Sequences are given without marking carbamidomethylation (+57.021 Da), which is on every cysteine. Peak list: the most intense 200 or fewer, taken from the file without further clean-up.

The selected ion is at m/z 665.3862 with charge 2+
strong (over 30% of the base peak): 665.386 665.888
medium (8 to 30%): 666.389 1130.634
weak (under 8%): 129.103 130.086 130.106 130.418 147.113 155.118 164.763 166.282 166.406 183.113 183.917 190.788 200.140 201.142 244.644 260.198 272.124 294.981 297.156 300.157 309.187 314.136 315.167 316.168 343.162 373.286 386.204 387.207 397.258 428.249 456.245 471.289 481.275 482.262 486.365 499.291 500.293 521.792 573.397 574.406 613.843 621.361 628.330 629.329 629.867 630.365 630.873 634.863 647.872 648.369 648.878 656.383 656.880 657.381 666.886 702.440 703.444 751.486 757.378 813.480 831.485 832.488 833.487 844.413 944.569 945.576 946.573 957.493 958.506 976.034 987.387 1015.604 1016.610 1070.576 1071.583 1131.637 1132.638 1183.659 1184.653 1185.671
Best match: AKDALEESLLLK [confident]
Modified residues: none; Formula: C59H104N14O20; Intensity explained: 97%; Neutral mass: 1328.758 Da; Order taken from the database: none
Peaks accounted for: 147.11: y1 +K, 260.20: y2 +L, 373.29: y3 +L, 486.37: y4 +L, 573.40: y5 +S, 702.44: y6 +E, 831.49: y7 +E, 944.57: y8 +L, 1015.60: y9 +A, 1130.63: y10 +D, 629.87: y11 2+ +K, 200.14: b2 +AK, 315.17: b3 +D, 386.20: b4 +A, 499.29: b5 +L, 628.33: b6 +E, 757.38: b7 +E, 844.41: b8 +S, 957.49: b9 +L, 1070.58: b10 +L, 1183.66: b11 +L, 129.10: y1-H2O, 130.09: y1-NH3, 813.48: y7-H2O, 621.36: y11-NH3 2+, 183.11: b2-NH3, 297.16: b3-H2O, 481.28: b5-H2O, 482.26: b5-NH3, 656.38: precursor-H2O 2+, 665.39: precursor 2+, 300.16: int(DAL), 428.25: int(KDAL), 130.11: y1-H2O isotope, 201.14: b2 isotope, 316.17: b3 isotope, 387.21: b4 isotope, 500.29: b5 isotope, 574.41: y5 isotope, 629.33: b6 isotope, 630.37: y11 2+ isotope, 656.88: precursor-H2O 2+ isotope, 657.38: precursor-H2O 2+ 2nd isotope, 665.89: precursor 2+ isotope, 666.39: precursor 2+ 2nd isotope, 666.89: precursor 2+ 3rd isotope, 703.44: y6 isotope, 832.49: y7 isotope, 833.49: y7 2nd isotope, 945.58: y8 isotope, 946.57: y8 2nd isotope, 1016.61: y9 isotope, 1071.58: b10 isotope, 1131.64: y10 isotope, 1132.64: y10 2nd isotope, 1184.65: b11 isotope

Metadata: Sample: Homo sapiens. The proteins had been digested by trypsin. Method used for fragmentation: HCD.